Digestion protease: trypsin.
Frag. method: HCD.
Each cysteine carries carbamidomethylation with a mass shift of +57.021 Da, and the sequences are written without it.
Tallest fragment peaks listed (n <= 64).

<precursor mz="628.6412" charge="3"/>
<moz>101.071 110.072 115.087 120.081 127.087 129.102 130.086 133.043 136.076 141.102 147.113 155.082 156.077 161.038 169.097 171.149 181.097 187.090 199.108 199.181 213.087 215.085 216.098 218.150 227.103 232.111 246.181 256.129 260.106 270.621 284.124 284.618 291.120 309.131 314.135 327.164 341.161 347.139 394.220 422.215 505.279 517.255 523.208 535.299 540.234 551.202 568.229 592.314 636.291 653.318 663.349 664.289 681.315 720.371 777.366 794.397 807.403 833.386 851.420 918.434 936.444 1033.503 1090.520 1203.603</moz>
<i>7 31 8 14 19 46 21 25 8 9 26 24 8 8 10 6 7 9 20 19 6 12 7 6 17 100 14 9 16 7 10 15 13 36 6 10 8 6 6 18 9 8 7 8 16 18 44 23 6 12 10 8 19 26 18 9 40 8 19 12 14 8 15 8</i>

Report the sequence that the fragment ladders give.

Taking the precursor at m/z 628.6412 with its charge of 3+, we get a neutral mass of 1882.902 Da.

y ions read from the C-terminal end; the starting point is water plus a proton (19.018):
y1 147.113: +128.095 = K
y2 246.181: +99.068 = V
y4 505.279: +259.098 = a gap that could be C(+57.02) + V, or M + Q
y5 592.314: +87.035 = S
y6 663.349: +71.035 = A
y7 720.371: +57.022 = G
y8 807.403: +87.032 = S
y9 936.444: +129.041 = E
y10 1033.503: +97.059 = P
y11 1090.520: +57.017 = G
y12 1203.603: +113.083 = L/I
Last y ion to whole peptide (MH+): 680.31 = an unread stretch

In the b series, reading runs from the N-terminus and begins at a proton (1.007):
b2 260.106: +259.099 = a gap that could be C(+57.02) + V, or M + Q
b? 568.229: +308.123 = an unread stretch
b? 681.315: +113.086 = L/I
b? 794.397: +113.082 = L/I
b? 851.420: +57.023 = G

The steps fix {259.099}{308.123}LLGPESGAS{259.098}VK, where a mass stands for residues that they leave open. Leu and Ile weigh the same, so both are written L.

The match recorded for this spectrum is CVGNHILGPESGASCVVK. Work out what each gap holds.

259.099: C[Carbamidomethyl]V, 259.099 by calculation
308.123: GNH, 308.123 by calculation
259.098: C[Carbamidomethyl]V, 259.099 by calculation
Its calculated mass is 1882.903 Da, and the precursor gives 1882.902.

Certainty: very strong
Assignments: 110.07 is imm. H, 127.09 is GP-CO internal, 129.10 is y1-H2O, 130.09 is y1-NH3, 133.04 is a1, 147.11 is y1, 155.08 is GP internal, 199.11 is PE-CO internal, 216.10 is SGA internal, 227.10 is PE internal, 232.11 is a2, 246.18 is y2, 260.11 is b2, 284.12 is GPE internal, 284.62 is b5^2, 309.13 is GNH internal, 314.14 is PES internal, 341.16 is b6^2, 347.14 is SCV internal, 422.22 is GNHI internal, 505.28 is y4, 517.26 is y10^2, 540.23 is a5, 551.20 is b5-NH3, 568.23 is b5, 592.31 is y5, 653.32 is a6, 663.35 is y6, 664.29 is b6-NH3, 681.32 is b6, 720.37 is y7, 777.37 is b7-NH3, 794.40 is b7, 807.40 is y8, 851.42 is b8, 918.43 is y9-H2O, 936.44 is y9, 1033.50 is y10, 1090.52 is y11, 1203.60 is y12